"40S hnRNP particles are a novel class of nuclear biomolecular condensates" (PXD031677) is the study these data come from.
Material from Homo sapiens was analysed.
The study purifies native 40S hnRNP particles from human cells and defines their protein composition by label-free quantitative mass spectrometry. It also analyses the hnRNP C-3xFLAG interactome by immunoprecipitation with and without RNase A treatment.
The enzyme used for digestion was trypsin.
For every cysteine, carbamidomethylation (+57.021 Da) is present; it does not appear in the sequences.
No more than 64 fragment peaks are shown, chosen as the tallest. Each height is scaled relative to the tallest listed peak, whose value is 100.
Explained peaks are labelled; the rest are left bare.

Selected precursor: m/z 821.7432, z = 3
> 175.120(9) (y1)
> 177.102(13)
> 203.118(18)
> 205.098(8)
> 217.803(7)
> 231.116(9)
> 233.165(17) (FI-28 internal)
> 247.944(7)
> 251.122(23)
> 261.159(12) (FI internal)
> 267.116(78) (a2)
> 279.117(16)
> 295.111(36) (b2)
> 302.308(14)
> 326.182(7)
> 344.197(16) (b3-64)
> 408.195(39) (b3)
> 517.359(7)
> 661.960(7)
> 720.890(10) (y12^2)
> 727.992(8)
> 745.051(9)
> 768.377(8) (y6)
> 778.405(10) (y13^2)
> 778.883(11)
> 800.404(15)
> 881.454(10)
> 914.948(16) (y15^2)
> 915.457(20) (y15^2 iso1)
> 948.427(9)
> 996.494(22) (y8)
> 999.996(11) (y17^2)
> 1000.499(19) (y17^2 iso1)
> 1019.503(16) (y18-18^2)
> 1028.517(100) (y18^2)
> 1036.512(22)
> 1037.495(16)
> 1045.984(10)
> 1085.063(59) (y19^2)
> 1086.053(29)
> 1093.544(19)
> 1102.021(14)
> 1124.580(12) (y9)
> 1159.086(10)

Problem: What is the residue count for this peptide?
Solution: Length: 21 residues.

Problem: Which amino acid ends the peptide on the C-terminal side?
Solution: Arginine, written R.

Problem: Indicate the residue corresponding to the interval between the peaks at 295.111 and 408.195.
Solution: The peaks are 113.084 apart, matching leucine or isoleucine (L/I) with residue mass 113.084.

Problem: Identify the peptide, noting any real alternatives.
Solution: M(+15.99)FIGGLSWDTSKKDLTEYLSR, probability 99%

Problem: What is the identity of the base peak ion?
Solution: The m/z 1028.517 peak is y18^2, meaning the last 18 residues (GGLSWDTSKKDLTEYLSR), charge 2+.

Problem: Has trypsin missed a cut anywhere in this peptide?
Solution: n = 2; after K12 and K13.

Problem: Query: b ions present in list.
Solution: b2 and b3.